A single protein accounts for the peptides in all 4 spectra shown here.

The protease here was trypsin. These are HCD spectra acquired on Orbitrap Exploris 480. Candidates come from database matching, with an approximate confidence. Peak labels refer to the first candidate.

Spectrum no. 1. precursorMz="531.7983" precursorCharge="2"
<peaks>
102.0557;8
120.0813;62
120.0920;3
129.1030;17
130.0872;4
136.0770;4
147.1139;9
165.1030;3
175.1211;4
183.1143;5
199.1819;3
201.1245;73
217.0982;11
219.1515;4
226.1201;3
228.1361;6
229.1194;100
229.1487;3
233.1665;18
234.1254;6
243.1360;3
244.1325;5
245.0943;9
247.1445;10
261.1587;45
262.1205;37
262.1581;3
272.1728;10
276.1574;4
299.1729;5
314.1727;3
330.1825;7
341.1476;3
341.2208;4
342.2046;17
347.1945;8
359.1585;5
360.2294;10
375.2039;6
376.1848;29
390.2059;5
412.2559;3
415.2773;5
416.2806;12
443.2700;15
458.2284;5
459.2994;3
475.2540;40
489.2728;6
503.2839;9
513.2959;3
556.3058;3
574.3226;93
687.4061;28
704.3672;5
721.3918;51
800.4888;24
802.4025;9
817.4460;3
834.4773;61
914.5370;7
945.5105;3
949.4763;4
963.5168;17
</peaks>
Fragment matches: immonium E 102.0557, immonium F 120.0813, y1-H2O 129.1030, y1-NH3 130.0872, y1 147.1139, a2 201.1245, int FV-CO 219.1515, b2 229.1194, int EL 243.1360, y2-NH3 244.1325, int FV 247.1445, y2 261.1587, int VVD 314.1727, b3 342.2046, y3-NH3 359.1585, int LFV 360.2294, y3 376.1848, int ELF 390.2059, y4-NH3 458.2284, int LFVV 459.2994, y4 475.2540, b4 489.2728, y5 574.3226, b6 687.4061, y6-NH3 704.3672, y6 721.3918, y7-NH3 817.4460, y7 834.4773, y8-H2O 945.5105, y8 963.5168
Peptide call: VELFVVDNK
Confidence: 99%

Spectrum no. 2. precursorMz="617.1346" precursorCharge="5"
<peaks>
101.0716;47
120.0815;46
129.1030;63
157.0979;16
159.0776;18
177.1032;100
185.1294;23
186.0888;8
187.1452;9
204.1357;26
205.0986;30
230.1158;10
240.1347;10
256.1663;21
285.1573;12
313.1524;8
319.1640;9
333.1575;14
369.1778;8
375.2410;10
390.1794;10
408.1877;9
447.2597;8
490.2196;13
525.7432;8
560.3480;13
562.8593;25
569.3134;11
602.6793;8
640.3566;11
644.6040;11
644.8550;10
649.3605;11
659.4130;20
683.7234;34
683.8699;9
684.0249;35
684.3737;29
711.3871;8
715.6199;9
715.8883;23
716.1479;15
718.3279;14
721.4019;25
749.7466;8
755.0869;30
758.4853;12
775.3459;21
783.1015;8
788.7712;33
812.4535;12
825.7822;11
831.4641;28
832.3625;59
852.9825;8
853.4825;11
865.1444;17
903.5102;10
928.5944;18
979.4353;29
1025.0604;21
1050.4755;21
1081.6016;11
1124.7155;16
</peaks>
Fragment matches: immonium Q 101.0716, immonium F 120.0815, y1-H2O 129.1030, int GV 157.0979, int TG 159.0776, a2 177.1032, int QG 186.0888, y2 204.1357, b2 205.0986, int TGA 230.1158, int QGV 285.1573, y3 319.1640, b3 333.1575, b4 390.1794, y4 447.2597, y5 560.3480, y11++ 562.8593, y17+++ 602.6793, y6 659.4130, y20+++ 721.4019, y21+++ 755.0869, y7 758.4853, y22+++ 788.7712, y23+++ 812.4535, y24+++ 831.4641, y16++ 852.9825, y16++ isotope 853.4825, y25+++ 865.1444, y17++ 903.5102, y9 928.5944, y19++ 1025.0604, y20++ 1081.6016, y11 1124.7155
Peptide call: GFQGVTGATTINETHDAEKPVGLVVIKDGK
Confidence: 99%

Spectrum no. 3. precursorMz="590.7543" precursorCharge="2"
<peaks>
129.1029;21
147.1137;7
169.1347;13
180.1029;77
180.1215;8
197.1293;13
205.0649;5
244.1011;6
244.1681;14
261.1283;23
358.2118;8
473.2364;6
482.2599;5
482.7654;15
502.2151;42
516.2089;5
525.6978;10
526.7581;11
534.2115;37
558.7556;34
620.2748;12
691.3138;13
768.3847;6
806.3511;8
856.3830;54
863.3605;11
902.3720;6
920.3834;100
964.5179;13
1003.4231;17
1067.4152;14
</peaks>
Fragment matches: y1-H2O 129.1029, y1 147.1137, b2-CH4SO 197.1293, int M(+15.99)G 205.0649, y2 244.1681, b2 261.1283, y3 358.2118, y4 473.2364, y10-CH4SO++ 502.2151, y10-NH3++ 525.6978, y10++ 534.2115, parent-CH4SO++ 558.7556, y5 620.2748, y6 691.3138, y7 806.3511, y9-CH4SO 856.3830, y8 863.3605, y9-H2O 902.3720, y9 920.3834, y10-CH4SO 1003.4231, y10 1067.4152
Peptide call: IM(+15.99)GGDAM(+15.99)DNPK
Confidence: 99%

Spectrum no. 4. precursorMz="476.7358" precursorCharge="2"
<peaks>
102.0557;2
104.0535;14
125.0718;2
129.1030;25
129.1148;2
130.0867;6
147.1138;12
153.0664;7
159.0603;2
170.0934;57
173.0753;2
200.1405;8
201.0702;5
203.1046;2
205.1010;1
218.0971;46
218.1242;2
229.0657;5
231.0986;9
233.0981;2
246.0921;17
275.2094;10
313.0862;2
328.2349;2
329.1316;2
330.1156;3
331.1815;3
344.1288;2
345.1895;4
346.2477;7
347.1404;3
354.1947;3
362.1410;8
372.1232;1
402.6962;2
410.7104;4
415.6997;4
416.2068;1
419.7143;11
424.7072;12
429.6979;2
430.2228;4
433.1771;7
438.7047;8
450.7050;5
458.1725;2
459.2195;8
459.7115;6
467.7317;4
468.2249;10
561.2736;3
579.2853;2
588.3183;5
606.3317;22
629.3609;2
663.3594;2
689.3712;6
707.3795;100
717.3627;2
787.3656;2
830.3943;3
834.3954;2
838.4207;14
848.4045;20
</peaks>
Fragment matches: immonium E 102.0557, immonium M 104.0535, y1-H2O 129.1030, y1-NH3 130.0867, y1 147.1138, int AK 200.1405, int TE-CO 203.1046, int MT-CO 205.1010, a2 218.0971, b2-NH3 229.0657, int TE 231.0986, int MT 233.0981, b2 246.0921, y2 275.2094, y3-H2O 328.2349, b3-H2O 329.1316, b3-NH3 330.1156, int MAK 331.1815, int MTE-H2O 344.1288, y6-H2O++ 345.1895, y3 346.2477, b3 347.1404, y6++ 354.1947, int MTE 362.1410, y7-H2O++ 410.7104, y7++ 419.7143, int TEMA 433.1771, b4-H2O 458.1725, parent-H2O++ 467.7317, parent-NH3++ 468.2249, y5-H2O 588.3183, y5 606.3317, y6-H2O 689.3712, y6 707.3795, y7 838.4207
Peptide call: NMTEMAKK
Confidence: 99%

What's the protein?
Branched-chain amino acid ABC transporter substrate-binding protein (C3Y92_17500, A0A4P6HNV8, Solidesulfovibrio carbinolicus).

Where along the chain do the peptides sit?
VELFVVDNK (64-72), IMGGDAMDNPK (243-253), NMTEMAKK (278-285), GFQGVTGATTINETHDAEKPVGLVVIKDGK (337-366).

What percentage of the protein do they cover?
The protein has 377 residues and they cover 58 of them (15%).